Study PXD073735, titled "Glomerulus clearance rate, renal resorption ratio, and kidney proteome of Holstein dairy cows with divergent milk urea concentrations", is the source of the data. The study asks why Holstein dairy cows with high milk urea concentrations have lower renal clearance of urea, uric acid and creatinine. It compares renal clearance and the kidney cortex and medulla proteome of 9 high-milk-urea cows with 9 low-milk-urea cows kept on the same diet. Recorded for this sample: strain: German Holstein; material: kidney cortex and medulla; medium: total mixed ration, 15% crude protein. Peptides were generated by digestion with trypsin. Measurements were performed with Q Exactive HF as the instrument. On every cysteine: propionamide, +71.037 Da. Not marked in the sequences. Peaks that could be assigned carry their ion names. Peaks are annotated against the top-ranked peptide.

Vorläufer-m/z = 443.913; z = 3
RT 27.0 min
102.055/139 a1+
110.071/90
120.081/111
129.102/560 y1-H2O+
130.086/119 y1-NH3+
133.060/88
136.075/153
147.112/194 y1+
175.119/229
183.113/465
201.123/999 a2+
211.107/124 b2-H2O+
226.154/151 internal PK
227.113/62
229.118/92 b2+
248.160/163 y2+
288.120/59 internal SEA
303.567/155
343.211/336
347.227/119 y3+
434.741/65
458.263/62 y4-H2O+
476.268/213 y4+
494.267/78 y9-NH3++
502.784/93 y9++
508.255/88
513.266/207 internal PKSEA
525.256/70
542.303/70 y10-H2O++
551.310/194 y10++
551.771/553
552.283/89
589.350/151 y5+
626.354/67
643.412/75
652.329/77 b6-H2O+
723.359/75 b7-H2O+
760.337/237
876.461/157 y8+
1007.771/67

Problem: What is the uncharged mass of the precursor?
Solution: 1328.717 Da; that is (m/z − 1.00728) times 3.

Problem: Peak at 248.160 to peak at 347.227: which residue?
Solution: Subtraction gives 99.067, which matches the residue mass of valine (V) (99.068).

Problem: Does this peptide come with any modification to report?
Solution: No, none to report.

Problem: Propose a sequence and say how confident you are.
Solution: EVPKSEALEVTK
P(correct): 0.99
Alternatives: none

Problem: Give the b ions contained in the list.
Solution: b2.

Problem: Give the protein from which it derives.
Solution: Dihydrodiol dehydrogenase 3 (P52898), residues 28 to 39 (not unique: other genes encoding it, 1).